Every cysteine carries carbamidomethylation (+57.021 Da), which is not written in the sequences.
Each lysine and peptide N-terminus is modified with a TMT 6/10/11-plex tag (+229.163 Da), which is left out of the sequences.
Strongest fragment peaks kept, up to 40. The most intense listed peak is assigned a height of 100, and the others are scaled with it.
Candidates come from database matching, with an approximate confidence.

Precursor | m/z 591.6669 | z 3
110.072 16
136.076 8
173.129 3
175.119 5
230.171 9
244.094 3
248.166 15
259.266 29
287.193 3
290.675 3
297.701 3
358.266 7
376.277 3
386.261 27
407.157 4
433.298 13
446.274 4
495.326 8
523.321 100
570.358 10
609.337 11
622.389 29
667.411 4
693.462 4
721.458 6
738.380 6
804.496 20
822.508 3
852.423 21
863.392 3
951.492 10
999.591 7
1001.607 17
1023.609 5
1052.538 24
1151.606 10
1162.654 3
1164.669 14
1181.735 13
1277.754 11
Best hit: GVHVVTVNEYLASR
Conf.: secure, 99%
PTMs: only the fixed ones
Backbone bonds with an ion: 11 of 13
From protein: Protein translocase subunit SecA (secA, P28366)
Measured neutral mass: 1771.979 Da
Ion assignments: 110.072 imm H, 136.076 imm Y, 175.119 y1, 230.171 intact tag, 244.094 int(NE), 287.193 b1, 358.266 a2, 386.261 b2, 407.157 int(NEY), 446.274 y4, 495.326 a3, 523.321 b3, 609.337 y5, 622.389 b4, 693.462 a5, 721.458 b5, 738.380 y6, 804.496 b6-H2O, 822.508 b6, 852.423 y7, 951.492 y8, 1052.538 y9, 1151.606 y10, 1164.669 b9
Probably co-isolated: EGLKDYLYQEPHGK, 4+, precursor 591.84. Ions: 376.277 y1, 433.298 y2, 570.358 y3, 667.411 y4, 1001.607 b5, 1277.754 b7

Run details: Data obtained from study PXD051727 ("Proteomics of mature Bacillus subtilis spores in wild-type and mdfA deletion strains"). The sample was prepared from Bacillus subtilis PY79. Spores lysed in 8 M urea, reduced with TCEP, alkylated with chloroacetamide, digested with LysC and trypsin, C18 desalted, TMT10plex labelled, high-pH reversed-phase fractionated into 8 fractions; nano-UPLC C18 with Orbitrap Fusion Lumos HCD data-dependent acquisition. The sample: strain: PY79; material: mature spores; extract: high pH reversed-phase peptide fraction; fraction: 4. Digestion of the proteins employed trypsin.